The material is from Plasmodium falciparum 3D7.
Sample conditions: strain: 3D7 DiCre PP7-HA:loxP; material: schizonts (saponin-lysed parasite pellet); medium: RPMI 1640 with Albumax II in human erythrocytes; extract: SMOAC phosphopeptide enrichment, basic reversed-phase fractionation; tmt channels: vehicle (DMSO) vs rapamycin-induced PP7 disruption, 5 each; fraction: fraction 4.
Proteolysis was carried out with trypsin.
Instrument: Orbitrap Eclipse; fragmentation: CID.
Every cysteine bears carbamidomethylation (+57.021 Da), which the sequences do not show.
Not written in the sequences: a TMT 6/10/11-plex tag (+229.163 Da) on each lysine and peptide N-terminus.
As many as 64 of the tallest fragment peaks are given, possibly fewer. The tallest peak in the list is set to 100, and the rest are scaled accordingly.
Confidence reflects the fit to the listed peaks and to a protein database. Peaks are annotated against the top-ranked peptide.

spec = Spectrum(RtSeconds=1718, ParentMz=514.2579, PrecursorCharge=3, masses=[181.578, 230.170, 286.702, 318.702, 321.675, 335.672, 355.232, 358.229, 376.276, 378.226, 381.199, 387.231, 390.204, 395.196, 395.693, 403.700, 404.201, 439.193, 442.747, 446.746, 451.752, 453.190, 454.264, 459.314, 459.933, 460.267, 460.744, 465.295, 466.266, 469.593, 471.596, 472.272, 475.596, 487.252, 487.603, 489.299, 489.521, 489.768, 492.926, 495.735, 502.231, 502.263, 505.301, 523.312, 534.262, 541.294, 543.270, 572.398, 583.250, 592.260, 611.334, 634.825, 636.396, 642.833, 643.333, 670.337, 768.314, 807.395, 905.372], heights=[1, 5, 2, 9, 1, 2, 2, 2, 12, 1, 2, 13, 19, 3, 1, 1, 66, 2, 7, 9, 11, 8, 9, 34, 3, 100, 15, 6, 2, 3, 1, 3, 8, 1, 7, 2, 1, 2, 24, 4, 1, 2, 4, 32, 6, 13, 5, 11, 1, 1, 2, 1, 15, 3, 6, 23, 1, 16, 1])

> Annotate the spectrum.
- y1+ +K, 376.276
- y2+ +M(+15.99), 523.312
- y3+ +I, 636.396
- y3++, 318.702
- y4++ +H, 387.231
- y5++ +E, 451.752
- b1+ +Q, 358.229
- b2+ +N, 472.272
- b4+ +S(+79.97)E, 768.314
- b5+ +H, 905.372
- b5++, 453.190
- b7++ +IM(+15.99), 583.250
- y2-CH4SO+, 459.314
- y2-H2O+, 505.301
- y3-CH4SO+, 572.398
- y3-CH4SO++, 286.702
- y4-CH4SO++, 355.232
- y5-H2O++, 442.747
- b2-H2O+, 454.264
- b3-H3PO4+, 541.294
- b4-H3PO4+, 670.337
- b5-H3PO4+, 807.395
- b5-H3PO4++, 404.201
- b6-H3PO4++, 460.744
- b7-H3PO4++, 534.262
- p-CH4SO+++, 492.926
- intact tag, 230.170

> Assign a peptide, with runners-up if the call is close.
- QNS(+79.97)EHIM(+15.99)K (near certain)

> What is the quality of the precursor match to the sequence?
Referenced to the computed m/z of 514.2580, the error is -0.2 ppm.

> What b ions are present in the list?
b1, b2, b4, b5 and b7.